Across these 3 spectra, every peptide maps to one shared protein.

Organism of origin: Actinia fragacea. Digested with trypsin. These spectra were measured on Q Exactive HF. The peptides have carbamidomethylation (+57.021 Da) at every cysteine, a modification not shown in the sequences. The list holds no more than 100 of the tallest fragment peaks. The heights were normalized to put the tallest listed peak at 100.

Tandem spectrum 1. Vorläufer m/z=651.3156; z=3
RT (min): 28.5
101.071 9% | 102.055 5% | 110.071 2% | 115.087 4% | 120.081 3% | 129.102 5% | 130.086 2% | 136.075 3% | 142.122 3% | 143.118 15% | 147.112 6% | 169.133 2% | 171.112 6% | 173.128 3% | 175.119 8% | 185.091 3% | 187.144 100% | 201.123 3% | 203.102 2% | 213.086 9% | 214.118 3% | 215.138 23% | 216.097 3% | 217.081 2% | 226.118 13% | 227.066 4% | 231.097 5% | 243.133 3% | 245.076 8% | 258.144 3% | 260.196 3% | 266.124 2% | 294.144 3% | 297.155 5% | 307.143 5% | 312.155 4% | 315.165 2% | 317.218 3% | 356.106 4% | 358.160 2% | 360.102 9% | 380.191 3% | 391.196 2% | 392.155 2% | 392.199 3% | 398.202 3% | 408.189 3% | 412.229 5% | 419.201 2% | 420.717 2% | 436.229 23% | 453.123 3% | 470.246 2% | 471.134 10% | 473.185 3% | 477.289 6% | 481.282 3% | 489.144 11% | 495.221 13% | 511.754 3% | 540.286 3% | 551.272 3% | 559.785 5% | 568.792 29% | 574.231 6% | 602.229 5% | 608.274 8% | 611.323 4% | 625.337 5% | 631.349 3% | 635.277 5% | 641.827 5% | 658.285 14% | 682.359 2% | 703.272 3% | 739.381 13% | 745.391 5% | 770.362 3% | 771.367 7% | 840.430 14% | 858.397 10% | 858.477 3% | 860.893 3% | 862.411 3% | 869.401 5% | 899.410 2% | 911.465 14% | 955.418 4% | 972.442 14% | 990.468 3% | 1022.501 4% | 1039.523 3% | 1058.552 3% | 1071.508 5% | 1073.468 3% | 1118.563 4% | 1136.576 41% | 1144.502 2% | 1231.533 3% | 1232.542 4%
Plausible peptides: {"TIEDEDLPQATGAAQHQK": 0.99}
Peak labels:
101.071,Imm-Q
102.055,Imm-E
110.071,Imm-H
129.102,y1-H2O
130.086,y1-NH3
147.112,y1
187.144,a2
215.138,b2
217.081,int(ED-CO)
226.118,int(PQ)
227.066,int(ED-H2O)
243.133,int(IE)
245.076,int(ED)
258.144,y2-NH3
266.124,int(QH)
297.155,int(PQA)
358.160,int(IED)
360.102,int(DED)
398.202,int(PQAT)
412.229,y3
420.717,y8 2+
473.185,int(DEDL)
489.144,int(EDED)
511.754,y10-NH3 2+
540.286,y4
559.785,y11-H2O 2+
568.792,y11 2+
611.323,y5
625.337,y12 2+
682.359,y6
703.272,b6
739.381,y7
840.430,y8
860.893,y16-NH3 2+
869.401,y16 2+
911.465,y9
1022.501,y10-NH3
1039.523,y10
1118.563,y11-H2O
1136.576,y11

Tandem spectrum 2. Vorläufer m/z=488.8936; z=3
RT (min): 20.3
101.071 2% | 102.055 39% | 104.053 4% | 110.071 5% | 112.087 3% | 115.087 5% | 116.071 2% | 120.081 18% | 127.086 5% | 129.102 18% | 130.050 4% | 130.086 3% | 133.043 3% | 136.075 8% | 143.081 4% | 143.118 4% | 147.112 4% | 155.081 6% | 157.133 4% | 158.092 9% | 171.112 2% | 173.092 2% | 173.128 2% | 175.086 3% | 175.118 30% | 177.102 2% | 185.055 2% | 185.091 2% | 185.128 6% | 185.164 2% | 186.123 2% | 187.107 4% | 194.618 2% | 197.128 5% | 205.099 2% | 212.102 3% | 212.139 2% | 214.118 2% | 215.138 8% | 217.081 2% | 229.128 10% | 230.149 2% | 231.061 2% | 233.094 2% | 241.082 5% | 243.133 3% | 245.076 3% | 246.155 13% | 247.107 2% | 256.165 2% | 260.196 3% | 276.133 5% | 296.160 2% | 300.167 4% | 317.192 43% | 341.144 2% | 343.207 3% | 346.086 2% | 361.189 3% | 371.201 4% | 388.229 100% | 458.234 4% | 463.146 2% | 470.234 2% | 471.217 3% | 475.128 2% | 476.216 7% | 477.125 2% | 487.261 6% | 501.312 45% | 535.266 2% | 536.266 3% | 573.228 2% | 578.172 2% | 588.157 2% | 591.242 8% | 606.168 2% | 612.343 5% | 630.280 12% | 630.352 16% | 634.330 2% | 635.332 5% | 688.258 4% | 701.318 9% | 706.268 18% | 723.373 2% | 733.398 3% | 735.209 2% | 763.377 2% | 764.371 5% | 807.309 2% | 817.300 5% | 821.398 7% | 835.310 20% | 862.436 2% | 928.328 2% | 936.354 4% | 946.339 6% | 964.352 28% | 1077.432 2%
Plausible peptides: {"KTMDDDEELAAAR": 0.99}
Peak labels:
102.055,Imm-E
104.053,Imm-M
112.087,Imm-R-NH3
115.087,int(AA-CO)
143.081,int(AA)
157.133,int(LA-CO)
158.092,y1-NH3
175.118,y1
185.128,int(LA)
194.618,y4 2+
205.099,int(TM-CO)
212.139,b2-H2O
214.118,int(AAA)
215.138,int(EL-CO)
217.081,int(DE-CO)
229.128,y2-NH3
230.149,b2
231.061,int(DD)
233.094,int(TM)
243.133,int(EL)
245.076,int(DE)
246.155,y2
256.165,int(LAA)
300.167,y3-NH3
317.192,y3
346.086,int(DDD)
361.189,b3
371.201,y4-NH3
388.229,y4
463.146,int(TMDD)
475.128,int(DDDE)
476.216,b4
477.125,int(MDDD)
501.312,y5
573.228,b5-H2O
591.242,b5
612.343,y6-H2O
630.352,y6
688.258,b6-H2O
706.268,b6
817.300,b7-H2O
835.310,b7
936.354,a8
946.339,b8-H2O
964.352,b8
1077.432,b9

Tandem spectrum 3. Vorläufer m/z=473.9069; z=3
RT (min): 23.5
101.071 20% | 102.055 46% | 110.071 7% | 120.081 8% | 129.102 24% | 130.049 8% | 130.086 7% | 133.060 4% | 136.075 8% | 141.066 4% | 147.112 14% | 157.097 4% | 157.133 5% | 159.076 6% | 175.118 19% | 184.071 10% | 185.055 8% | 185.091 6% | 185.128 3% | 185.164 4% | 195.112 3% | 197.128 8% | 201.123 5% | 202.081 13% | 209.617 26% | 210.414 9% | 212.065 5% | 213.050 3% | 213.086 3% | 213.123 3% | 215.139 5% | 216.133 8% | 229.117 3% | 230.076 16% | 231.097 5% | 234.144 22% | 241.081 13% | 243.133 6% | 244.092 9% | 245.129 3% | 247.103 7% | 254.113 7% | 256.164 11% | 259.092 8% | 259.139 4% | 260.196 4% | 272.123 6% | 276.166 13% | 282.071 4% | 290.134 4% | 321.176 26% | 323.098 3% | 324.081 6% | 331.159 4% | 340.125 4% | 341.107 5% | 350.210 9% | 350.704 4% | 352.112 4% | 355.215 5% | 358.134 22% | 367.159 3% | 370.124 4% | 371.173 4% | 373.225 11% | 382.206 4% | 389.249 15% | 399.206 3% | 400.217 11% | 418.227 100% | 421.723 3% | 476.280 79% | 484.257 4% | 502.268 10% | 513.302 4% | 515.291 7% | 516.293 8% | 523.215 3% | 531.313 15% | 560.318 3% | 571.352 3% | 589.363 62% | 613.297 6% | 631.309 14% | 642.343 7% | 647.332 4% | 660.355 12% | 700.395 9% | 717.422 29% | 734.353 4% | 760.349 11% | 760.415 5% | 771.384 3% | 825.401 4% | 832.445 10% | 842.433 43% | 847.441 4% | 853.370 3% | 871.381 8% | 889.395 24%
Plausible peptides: {"KMIEEEELPSSK": 0.99}
Peak labels:
102.055,Imm-E
129.102,y1-H2O
130.086,y1-NH3
147.112,y1
209.617,y4 2+
216.133,y2-H2O
234.144,y2
254.113,int(PSS-H2O)
272.123,int(PSS)
321.176,y3
355.215,b3-H2O
373.225,b3
400.217,y4-H2O
418.227,y4
484.257,b4-H2O
502.268,b4
513.302,y5-H2O
531.313,y5
613.297,b5-H2O
631.309,b5
642.343,y6-H2O
660.355,y6
760.349,b6
771.384,y7-H2O
871.381,b7-H2O
889.395,b7

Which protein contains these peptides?
Uncharacterized protein LOC116287130 isoform X1 (LOC116287130, A0A6P8HAV6, Actinia tenebrosa).

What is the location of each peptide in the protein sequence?
KMIEEEELPSSK (526-537), TIEDEDLPQATGAAQHQK (559-576), KTMDDDEELAAAR (687-699).

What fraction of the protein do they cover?
The peptides include 43 of the 892 residues of the protein (5%).